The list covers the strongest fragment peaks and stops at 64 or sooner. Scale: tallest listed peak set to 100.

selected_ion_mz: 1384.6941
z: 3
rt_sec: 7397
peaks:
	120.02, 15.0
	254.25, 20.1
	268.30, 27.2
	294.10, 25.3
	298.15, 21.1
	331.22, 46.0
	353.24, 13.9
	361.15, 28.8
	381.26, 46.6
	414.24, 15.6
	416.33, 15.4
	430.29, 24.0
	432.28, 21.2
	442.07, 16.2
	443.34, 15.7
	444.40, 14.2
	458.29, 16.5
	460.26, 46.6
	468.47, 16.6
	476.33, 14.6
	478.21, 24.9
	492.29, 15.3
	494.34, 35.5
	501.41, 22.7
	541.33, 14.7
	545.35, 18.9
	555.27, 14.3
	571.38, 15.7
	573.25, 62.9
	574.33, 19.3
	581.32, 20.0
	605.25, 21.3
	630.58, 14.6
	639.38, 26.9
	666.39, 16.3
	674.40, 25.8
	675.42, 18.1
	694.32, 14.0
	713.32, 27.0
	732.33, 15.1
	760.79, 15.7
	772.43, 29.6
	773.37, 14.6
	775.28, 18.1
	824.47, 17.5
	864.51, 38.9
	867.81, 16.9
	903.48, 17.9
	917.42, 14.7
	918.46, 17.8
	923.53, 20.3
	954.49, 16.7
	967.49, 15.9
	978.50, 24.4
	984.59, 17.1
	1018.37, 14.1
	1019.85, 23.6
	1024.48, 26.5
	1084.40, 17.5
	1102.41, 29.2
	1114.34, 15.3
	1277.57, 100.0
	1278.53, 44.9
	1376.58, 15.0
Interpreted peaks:
y2	294.10
y4	478.21
y6	666.39
y8	864.51
y9	978.50
y12	1277.57
y12^2+	639.38
y13	1376.58
b3	361.15
b5	573.25
b4-H2O	442.07
b5-H2O	555.27
b10-H2O	1102.41
b4 or y4-H2O	460.26
imm(F)	120.02
b5 M+1	574.33
y12 M+1	1278.53
Peptide matches:
1) (+42.01)-TC(+57.02)GVLSEDDTFGTITIAEPIGIIC(+57.02)GIVPTTNPTSTAIFK (prob. 0.40)
Neutral mass: 4151.060 Da

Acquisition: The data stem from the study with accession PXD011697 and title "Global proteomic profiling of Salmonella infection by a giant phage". Experimental condition: organism: Salmonella enterica serovar Typhimurium; material: cells; medium: M9CA medium with glucose. Protease for the digest: trypsin. The measurements were made on Orbitrap Fusion Lumos. Expect fragment mass errors of up to 0.5 m/z.